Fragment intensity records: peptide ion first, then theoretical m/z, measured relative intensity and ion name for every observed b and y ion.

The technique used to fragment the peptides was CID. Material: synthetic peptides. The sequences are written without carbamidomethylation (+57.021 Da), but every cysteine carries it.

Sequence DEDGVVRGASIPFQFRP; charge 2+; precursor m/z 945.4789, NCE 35
765.931		999 (y14(2+))
887.947		663 (b16(2+))
887.965		663 (y16(2+))
823.444		177 (y15(2+))
1119.595		79 (y10)
791.420		69 (y6)
1099.538		59 (b11)
771.363		28 (b7)
904.504		23 (y7)
991.536		17 (y8)
899.422		17 (b9)
694.367		13 (y5)
986.454		12 (b10)
828.385		11 (b8)
1471.718		9 (b14)
1343.659		8 (b13)
1618.786		8 (b15)
638.352		8 (y11(2+))
687.886		8 (y12(2+))
1062.573		7 (y9)
809.897		5 (b15(2+))
516.194		5 (b5)
547.299		5 (y4)
737.420		4 (y13(2+))
419.240		4 (y3)
1473.833		4 (y13)
615.262		3 (b6)
417.125		3 (b4)
360.104		3 (b3)
550.273		1 (b11(2+))
1196.591		1 (b12)
450.215		1 (b9(2+))
598.799		1 (b12(2+))
272.172		1 (y2)
736.362		1 (b14(2+))
493.731		1 (b10(2+))
672.333		1 (b13(2+))
531.790		1 (y9(2+))

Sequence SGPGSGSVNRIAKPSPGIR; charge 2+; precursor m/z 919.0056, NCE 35
875.490		999 (y18(2+))
1211.649		646 (b13)
825.494		638 (y8)
626.362		573 (y6)
831.950		482 (b18(2+))
1662.892		449 (b18)
754.457		408 (y7)
846.979		298 (y17(2+))
726.426		292 (y14(2+))
654.399		280 (y12(2+))
442.277		231 (y4)
386.167		229 (b5)
1083.554		203 (b12)
529.309		168 (y5)
899.433		166 (b10)
938.578		164 (y9)
530.221		132 (b7)
746.897		124 (b16(2+))
443.188		122 (b6)
629.289		115 (b8)
798.452		113 (y16(2+))
1094.679		106 (y10)
1208.722		104 (y11)
1395.734		96 (b15)
1451.844		90 (y14)
1307.791		82 (y12)
345.224		74 (y3)
606.328		59 (b13(2+))
743.332		46 (b9)
1308.702		45 (b14)
542.281		34 (b12(2+))
450.220		28 (b10(2+))
1549.808		25 (b17)
288.203		11 (y2)

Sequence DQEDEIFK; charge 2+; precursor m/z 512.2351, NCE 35
780.377		999 (y6)
244.093		266 (b2)
651.335		256 (y5)
294.181		138 (y2)
373.135		101 (b3)
877.357		89 (b7)
730.289		64 (b6)
407.265		48 (y3)
536.308		45 (y4)
617.205		31 (b5)
454.722		30 (y7(2+))
488.162		22 (b4)
147.113		11 (y1)
326.171		1 (y5(2+))

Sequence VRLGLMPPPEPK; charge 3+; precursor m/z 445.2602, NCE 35
332.687		999 (y6(2+))
335.707		431 (b6(2+))
670.407		380 (b6)
664.366		379 (y6)
384.233		160 (b7(2+))
567.314		111 (y5)
539.366		97 (b5)
398.207		51 (y7(2+))
432.760		46 (b8(2+))
545.807		43 (b10(2+))
244.166		25 (y2)
185.134		22 (b3(2+))
470.261		15 (y4)
426.282		14 (b4)
369.261		10 (b3)
617.852		9 (y11(2+))
373.208		8 (y3)
284.160		7 (y5(2+))
187.108		5 (y3(2+))
147.113		5 (y1)
256.177		5 (b2)
795.407		4 (y7)
270.187		4 (b5(2+))
481.286		3 (b9(2+))
767.460		1 (b7)
454.749		1 (y8(2+))